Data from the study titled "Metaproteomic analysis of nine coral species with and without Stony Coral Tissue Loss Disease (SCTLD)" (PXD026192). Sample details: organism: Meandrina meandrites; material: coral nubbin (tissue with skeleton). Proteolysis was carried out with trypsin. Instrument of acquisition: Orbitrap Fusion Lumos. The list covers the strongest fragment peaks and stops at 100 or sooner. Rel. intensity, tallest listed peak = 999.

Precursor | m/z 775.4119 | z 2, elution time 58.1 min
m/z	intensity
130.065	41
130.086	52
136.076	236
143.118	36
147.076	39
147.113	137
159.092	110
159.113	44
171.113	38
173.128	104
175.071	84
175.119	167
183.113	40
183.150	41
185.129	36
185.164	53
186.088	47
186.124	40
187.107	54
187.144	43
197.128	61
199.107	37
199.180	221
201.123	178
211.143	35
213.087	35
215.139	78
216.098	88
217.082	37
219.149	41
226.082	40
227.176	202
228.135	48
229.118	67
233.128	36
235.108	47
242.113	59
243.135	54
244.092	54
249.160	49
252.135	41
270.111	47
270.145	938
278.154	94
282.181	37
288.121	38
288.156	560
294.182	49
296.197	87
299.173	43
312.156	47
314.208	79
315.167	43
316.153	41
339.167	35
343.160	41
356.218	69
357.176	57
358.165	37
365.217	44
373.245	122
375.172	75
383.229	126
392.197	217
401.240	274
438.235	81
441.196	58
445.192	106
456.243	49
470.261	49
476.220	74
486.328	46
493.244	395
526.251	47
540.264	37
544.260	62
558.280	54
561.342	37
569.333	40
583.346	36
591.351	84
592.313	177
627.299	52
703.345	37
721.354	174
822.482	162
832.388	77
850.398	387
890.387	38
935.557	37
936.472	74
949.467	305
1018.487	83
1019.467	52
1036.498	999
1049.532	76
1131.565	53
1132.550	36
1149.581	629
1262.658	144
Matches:
- SSLLLSVEEVTNMK | high, 99%
Modifications: none | Molecular formula: C66H116N16O24S | Monoisotopic mass: 1548.8069 Da | Intensity explained: 70% | Cleavages seen: 12 of 13 | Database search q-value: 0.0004 | Neutral mass: 1548.809 Da | Residues the ladder does not order: none
Marked peaks:
m/z 130.086: y1-NH3
m/z 147.076: a2
m/z 147.113: y1
m/z 159.113: internal SV-CO
m/z 173.128: internal SL-CO
m/z 175.071: b2
m/z 183.113: internal SL-H2O
m/z 187.107: internal SV
m/z 199.180: internal LL-CO
m/z 201.123: internal SL
m/z 216.098: internal TN
m/z 227.176: internal LL
m/z 229.118: internal VE
m/z 270.145: b3-H2O
m/z 278.154: y2
m/z 288.156: b3
m/z 296.197: internal SLL-H2O
m/z 314.208: internal SLL
m/z 315.167: internal VTN
m/z 316.153: internal SVE
m/z 373.245: a4
m/z 375.172: y3-NH3
m/z 383.229: b4-H2O
m/z 392.197: y3
m/z 401.240: b4
m/z 445.192: internal SVEE
m/z 476.220: y4-NH3
m/z 493.244: y4
m/z 583.346: b6-H2O
m/z 592.313: y5
m/z 703.345: y6-H2O
m/z 721.354: y6
m/z 832.388: y7-H2O
m/z 850.398: y7
m/z 949.467: y8
m/z 1018.487: y9-H2O
m/z 1019.467: y9-NH3
m/z 1036.498: y9
m/z 1131.565: y10-H2O
m/z 1132.550: y10-NH3
m/z 1149.581: y10
m/z 1262.658: y11